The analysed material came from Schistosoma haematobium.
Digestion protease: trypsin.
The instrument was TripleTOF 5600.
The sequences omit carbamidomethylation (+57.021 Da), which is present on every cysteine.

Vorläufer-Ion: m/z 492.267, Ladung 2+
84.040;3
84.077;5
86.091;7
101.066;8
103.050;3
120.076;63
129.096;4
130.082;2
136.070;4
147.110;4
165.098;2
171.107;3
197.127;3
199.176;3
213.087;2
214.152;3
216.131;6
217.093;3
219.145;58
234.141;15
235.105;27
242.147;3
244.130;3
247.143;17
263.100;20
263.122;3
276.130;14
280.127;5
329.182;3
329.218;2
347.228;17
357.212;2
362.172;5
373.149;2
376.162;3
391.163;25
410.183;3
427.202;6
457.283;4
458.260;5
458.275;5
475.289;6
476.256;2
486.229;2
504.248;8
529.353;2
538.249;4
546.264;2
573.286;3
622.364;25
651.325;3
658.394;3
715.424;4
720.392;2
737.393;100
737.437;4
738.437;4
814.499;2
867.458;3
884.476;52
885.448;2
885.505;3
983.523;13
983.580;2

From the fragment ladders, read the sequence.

The precursor sits at m/z 492.267 with charge 2+, so the neutral mass is 982.519 Da.

Start at 19.018 (water plus a proton) and follow the y series from the C-terminus:
y1 147.110: +128.092 = K
y2 234.141: +87.031 = S
y3 347.228: +113.087 = L/I
y4 475.289: +128.061 = Q
y5 622.364: +147.075 = F
y6 737.393: +115.029 = D
Going from the last y ion to the whole peptide (MH+): 246.13 = possibly F + V

b ladder, starting at 1.007 for a proton, read from the N-terminus:
b2 247.143: +246.136 = possibly F + V
b3 362.172: +115.029 = D

Sequence with mass gaps: {246.136}DFQLSK. I and L are not distinguished.

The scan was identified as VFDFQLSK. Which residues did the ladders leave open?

Gap 246.136 -> VF (246.137)
Whole peptide: calculated 982.512 Da, measured 982.519.

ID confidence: 99%
Peaks accounted for:
147.110,y1
234.141,y2
347.228,y3
475.289,y4
622.364,y5
737.393,y6
247.143,b2
362.172,b3
216.131,y2-H2O
329.218,y3-H2O
457.283,y4-H2O
458.260,y4-NH3
983.523,prec
329.182,internal QLS
391.163,internal DFQ
504.248,internal DFQL